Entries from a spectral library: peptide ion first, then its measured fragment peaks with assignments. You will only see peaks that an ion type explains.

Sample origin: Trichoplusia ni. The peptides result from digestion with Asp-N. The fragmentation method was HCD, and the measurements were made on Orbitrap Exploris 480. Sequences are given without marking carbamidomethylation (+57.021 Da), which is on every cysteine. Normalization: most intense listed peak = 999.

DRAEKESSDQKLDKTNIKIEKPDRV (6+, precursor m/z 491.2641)
195.113(108) y3^2
243.637(316) y4^2
255.109(107) b2-NH3
272.136(116) b2
274.187(110) y2
343.172(105) b3
356.175(217) b6-H2O^2
365.180(198) b6^2
389.214(118) y3
408.697(89) b7^2
428.748(132) y7^2
444.221(149) a4
472.216(379) b4
480.957(120) y12^3
486.268(999) y4
488.429(202) precursor-NH3^6
488.595(235) precursor-NH3^6 isotope
500.721(244) b9-H2O^2
509.726(735) b9^2
519.298(175) y13^3
556.994(165) y14^3
557.330(249) y14^3 isotope
599.692(111) y15^3
600.310(253) b5
606.362(99) y10^2
614.367(131) y5
647.876(64) y11-H2O^2
656.885(257) y11^2
743.406(222) y6
778.448(84) y13^2
856.489(161) y7
Confidence: secure

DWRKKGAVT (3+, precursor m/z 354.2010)
120.066(999) y1
129.066(30) int GA
159.092(42) immonium W
201.123(13) y2-H2O
272.161(14) y3-H2O
274.119(93) a2
284.103(12) b2-H2O
302.113(25) b2
343.189(16) int WR
348.198(43) precursor-H2O^3
356.231(12) int KGAV
357.706(56) b5^2
377.212(32) b6-H2O^2
386.218(23) b6^2
412.730(46) b7-H2O^2
413.222(38) b7-NH3^2
421.735(191) b7^2
457.272(579) y5-H2O
458.214(38) b3
462.266(18) b8-H2O^2
462.758(31) b8-NH3^2
471.269(266) b8^2
586.311(34) b4
599.379(30) int WRKK
696.397(19) b5-H2O
697.386(12) b5-NH3
714.407(66) b5
771.427(19) b6
814.471(38) a7
842.463(91) b7
Confidence: secure